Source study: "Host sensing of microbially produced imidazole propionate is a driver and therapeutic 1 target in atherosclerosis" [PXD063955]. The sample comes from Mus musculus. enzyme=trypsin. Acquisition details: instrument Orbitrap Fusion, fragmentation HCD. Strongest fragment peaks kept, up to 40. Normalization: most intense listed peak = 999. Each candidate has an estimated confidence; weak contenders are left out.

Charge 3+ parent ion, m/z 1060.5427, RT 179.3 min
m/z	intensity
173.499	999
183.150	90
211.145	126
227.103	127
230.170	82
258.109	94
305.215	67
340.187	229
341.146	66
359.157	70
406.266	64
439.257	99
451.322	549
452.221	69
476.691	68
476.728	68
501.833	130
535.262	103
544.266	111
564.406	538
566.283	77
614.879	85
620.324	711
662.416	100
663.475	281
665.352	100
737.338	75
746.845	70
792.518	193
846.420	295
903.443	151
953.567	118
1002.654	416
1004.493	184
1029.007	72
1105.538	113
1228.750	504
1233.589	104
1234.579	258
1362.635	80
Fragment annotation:
int. PL-CO	183.150
int. PL	211.145
int. PE	227.103
int. EQ	258.109
intact tag	305.215
int. EPL	340.187
int. TEQ-H2O	341.146
int. TEQ	359.157
int. PLEV	439.257
y1	451.322
y6^2	501.833
y2	564.406
int. PEPLE	566.283
y8^2	614.879
b3	620.324
y3	663.475
int. PEPLEV	665.352
y4	792.518
b5	846.420
b6	903.443
y6	1002.654
b7	1004.493
b8	1105.538
y8	1228.750
b9	1234.579
b10	1362.635
Top candidate: (+304.21)-AEDPEGTTEQETGGSSAPEPLEVIK(+304.21)
Conf.: high, 99%
Elemental formula: C123[13C]14H221N29[15N]4O52
Calculated monoisotopic mass: 3178.6014 Da
Error: +1.5 ppm
Matched intensity: 73%
Bonds covered: 13 of 24
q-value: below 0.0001
Source protein: Kelch domain-containing protein 4 (Klhdc4, Q921I2)
Location: 362-386
Neutral mass: 3178.606 Da
Order not shown by the fragments: A1-D3, P4-E5, E11-A17, P18-E19, P20-L21